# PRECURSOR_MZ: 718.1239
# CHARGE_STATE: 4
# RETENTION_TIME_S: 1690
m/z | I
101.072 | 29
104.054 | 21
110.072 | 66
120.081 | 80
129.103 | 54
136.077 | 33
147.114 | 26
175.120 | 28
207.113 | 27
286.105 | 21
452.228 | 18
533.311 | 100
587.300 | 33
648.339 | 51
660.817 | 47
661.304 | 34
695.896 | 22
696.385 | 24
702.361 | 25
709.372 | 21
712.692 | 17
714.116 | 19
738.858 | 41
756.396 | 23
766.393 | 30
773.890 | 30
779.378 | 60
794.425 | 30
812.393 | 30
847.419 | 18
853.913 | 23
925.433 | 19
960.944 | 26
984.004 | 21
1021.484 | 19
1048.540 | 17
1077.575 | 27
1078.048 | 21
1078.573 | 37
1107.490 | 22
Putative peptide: HGSGLTNVHGSTGDLIFLGMKTEELQK
Match confidence: uncertain
Peak labels: 120.081 (F immonium), 110.072 (H immonium), 129.103 (y1-H2O+), 660.817 (b14++), 766.393 (b8+), 773.890 (b16++), 101.072 (Q immonium), 147.114 (y1+), 104.054 (M immonium), 984.004 (y18++), 847.419 (b17++), 452.228 (b5+)
Probable second peptide in the scan: STDPGSKDKGGELGFFTQNQMDPAFAK, 4+, precursor 719.09. Ions: 533.311 (y5+), 648.339 (y6+), 779.378 (y7+), 1021.484 (y9+)

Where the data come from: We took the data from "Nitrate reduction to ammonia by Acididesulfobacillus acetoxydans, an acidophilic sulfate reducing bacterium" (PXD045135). Sample from Acididesulfobacillus acetoxydans. Cells sonicated, proteins reduced, alkylated, captured by protein aggregation capture, trypsin digested, C8 cleanup; nanoLC EASY-nLC1000 C18 50 min gradient, Orbitrap Exploris 480 DDA, MaxQuant LFQ. Sample conditions: strain: DSM 29876; material: cells; medium: anoxic basal medium with glycerol and yeast extract; time: mid-exponential phase; treatment: nitrate as electron acceptor (20 mM nitrate). Cleavage enzyme: trypsin. Acquisition: HCD on Orbitrap Exploris 480.